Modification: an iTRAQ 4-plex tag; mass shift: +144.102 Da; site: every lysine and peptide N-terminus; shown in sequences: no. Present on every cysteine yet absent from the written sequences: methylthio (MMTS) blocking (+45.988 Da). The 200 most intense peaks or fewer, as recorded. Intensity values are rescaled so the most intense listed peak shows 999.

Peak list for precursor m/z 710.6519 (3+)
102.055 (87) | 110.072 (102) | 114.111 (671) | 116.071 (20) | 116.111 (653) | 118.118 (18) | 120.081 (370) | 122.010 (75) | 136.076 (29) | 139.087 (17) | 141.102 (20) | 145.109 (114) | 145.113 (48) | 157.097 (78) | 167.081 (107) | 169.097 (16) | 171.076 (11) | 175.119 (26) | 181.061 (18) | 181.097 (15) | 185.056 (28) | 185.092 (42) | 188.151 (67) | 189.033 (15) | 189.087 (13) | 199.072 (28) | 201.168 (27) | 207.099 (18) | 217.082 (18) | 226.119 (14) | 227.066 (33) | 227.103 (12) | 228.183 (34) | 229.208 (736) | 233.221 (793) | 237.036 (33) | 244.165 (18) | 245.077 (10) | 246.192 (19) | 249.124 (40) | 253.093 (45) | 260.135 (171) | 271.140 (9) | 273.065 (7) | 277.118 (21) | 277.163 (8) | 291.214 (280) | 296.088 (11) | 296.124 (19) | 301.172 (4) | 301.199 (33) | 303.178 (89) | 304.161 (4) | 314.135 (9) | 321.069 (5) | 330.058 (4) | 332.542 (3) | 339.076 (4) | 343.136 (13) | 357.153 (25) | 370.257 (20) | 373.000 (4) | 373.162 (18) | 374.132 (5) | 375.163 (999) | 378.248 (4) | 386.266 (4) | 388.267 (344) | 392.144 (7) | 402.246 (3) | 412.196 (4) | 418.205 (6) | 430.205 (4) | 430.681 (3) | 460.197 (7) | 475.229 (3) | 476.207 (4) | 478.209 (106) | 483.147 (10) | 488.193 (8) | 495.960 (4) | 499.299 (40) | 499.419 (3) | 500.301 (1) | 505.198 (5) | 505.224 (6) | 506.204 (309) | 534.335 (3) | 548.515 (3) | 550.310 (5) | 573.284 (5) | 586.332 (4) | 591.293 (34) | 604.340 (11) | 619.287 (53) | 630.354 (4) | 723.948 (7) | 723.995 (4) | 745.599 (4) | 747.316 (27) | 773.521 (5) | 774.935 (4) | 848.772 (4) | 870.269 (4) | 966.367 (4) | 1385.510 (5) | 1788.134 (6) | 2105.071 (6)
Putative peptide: DDMIFEDCGNVPSEPK 0.75
Peak assignments: 102.055 [immonium E], 114.111 [reporter ion], 116.111 [reporter ion], 120.081 [immonium F], 145.109 [tag ion], 157.097 [internal PS-CO], 167.081 [internal PS-H2O], 185.092 [internal PS], 189.087 [internal SE-CO], 199.072 [internal SE-H2O], 217.082 [internal SE], 227.066 [internal ED-H2O], 227.103 [internal EP], 245.077 [internal ED], 249.124 [internal FE-CO], 260.135 [b1], 271.140 [internal GNV], 277.118 [internal FE], 291.214 [y1], 296.124 [internal PSE-H2O], 314.135 [internal PSE], 321.069 [internal CGN], 357.153 [b2-H2O], 370.257 [y2-H2O], 374.132 [internal FED-H2O], 375.163 [b2], 388.267 [y2], 392.144 [internal FED], 478.209 [a3], 488.193 [b3-H2O], 499.299 [y3-H2O], 500.301 [y3-H2O isotope], 506.204 [b3], 586.332 [y4-H2O], 591.293 [a4], 604.340 [y4], 619.287 [b4]

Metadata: The sample was sourced from Mus musculus. Sample details: strain: 129S1 background; material: striatal synaptosomes; itraq channels: wild type and Igf2 enhancer knockout striatum pools. Protease for the digest: trypsin. Instrument for these spectra: Q Exactive.